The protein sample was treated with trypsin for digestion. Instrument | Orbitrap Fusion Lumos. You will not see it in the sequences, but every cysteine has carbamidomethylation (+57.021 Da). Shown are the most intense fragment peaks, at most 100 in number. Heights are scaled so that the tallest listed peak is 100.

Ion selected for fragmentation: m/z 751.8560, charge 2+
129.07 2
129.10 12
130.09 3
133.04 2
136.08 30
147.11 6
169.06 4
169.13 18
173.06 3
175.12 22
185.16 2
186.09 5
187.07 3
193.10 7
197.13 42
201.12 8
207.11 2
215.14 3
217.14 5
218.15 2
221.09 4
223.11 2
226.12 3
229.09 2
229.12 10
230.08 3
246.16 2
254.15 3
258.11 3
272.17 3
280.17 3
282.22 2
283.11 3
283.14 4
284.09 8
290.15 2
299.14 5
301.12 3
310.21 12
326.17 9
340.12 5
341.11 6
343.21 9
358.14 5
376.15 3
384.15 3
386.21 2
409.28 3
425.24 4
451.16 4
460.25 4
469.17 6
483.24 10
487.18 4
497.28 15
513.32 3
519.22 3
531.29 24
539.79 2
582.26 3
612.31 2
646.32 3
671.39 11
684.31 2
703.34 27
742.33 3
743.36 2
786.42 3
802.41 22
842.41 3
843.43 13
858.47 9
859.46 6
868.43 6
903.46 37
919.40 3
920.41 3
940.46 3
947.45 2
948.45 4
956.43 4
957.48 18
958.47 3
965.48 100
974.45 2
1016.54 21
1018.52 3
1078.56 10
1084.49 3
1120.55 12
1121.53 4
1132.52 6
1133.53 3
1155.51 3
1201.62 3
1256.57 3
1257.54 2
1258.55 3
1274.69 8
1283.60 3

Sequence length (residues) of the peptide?
The peptide is 15 residues long.

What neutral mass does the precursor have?
The calculation (m/z − 1.00728) × 2 returns 1501.697 Da.

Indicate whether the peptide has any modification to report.
No, nothing to report.

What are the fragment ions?
* 175.12 = y1
* 290.15 = y2
* 460.25 = y4
* 531.29 = y5
* 646.32 = y6
* 703.34 = y7
* 802.41 = y8
* 903.46 = y9
* 1016.54 = y10
* 1201.62 = y12
* 187.07 = b2
* 487.18 = b5
* 386.21 = y3-17
* 169.06 = b2-18
* 284.09 = b3-18
* 341.11 = b4-18
* 469.17 = b5-18
* 582.26 = b6-18
* 230.08 = int(GDG)
* 301.12 = int(DGQ)
* 358.14 = int(GDGQ)

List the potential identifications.
EGDGQLTVGDAGLDR (prob. 0.90)

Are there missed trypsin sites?
The peptide contains none.